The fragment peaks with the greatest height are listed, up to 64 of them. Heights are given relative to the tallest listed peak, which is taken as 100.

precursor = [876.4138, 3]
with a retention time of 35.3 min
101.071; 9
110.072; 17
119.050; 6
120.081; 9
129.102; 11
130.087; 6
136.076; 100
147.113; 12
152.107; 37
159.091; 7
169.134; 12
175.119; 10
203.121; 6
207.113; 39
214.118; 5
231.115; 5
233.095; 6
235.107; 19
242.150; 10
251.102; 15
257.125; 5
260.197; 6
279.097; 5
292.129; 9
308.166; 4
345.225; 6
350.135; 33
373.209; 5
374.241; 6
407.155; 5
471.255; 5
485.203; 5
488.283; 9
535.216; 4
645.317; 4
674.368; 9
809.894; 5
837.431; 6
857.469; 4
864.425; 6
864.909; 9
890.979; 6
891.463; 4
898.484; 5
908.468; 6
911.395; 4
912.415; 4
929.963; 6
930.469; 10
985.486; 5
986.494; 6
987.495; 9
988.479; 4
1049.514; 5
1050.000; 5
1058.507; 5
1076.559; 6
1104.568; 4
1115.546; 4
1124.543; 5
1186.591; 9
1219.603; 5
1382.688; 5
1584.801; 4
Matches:
1) YADYQQIQFNHDK[Crotonyl]AYWNNLK (99%)
PTMs: crotonylation on K13; Monoisotopic mass: 2626.2241 Da; Mass error: -1.7 ppm; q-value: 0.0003; Species: Escherichia coli; Neutral mass: 2626.220 Da; Order not fixed by the main ion series: Y1-A2, Y4-Q6, I7-H11
Interpreted peaks:
- y1, 147.11
- y2, 260.20
- y3, 374.24
- y4, 488.28
- y5, 674.37
- y6, 837.43
- y7, 908.47
- y8, 1104.57
- y9, 1219.60
- y14++, 929.96
- b2, 235.11
- b3, 350.14
- y1-H2O, 129.10
- y1-NH3, 130.09
- y4-NH3, 471.26
- y13-H2O++, 864.43
- y13-NH3++, 864.91
- y15-NH3++, 985.49
- y16-NH3++, 1049.51
- a2, 207.11
- internal-QI, 242.15
- internal-DY-CO, 251.10
- internal-QQ, 257.13
- internal-DY, 279.10
- internal-YQ, 292.13
- internal-DYQ, 407.16
- internal-DYQQ, 535.22
- imm Q, 101.07
- imm H, 110.07
- imm F, 120.08
- imm Y, 136.08
- imm W, 159.09
- y14++ M+1, 930.47

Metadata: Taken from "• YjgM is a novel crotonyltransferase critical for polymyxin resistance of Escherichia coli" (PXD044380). The material is from Escherichia coli. Sample details: material: whole-cell protein; genotype: wild type; extract: crotonyl-lysine peptide enrichment. The peptides come from proteins digested with trypsin. MS/MS on Q Exactive, fragmentation by HCD.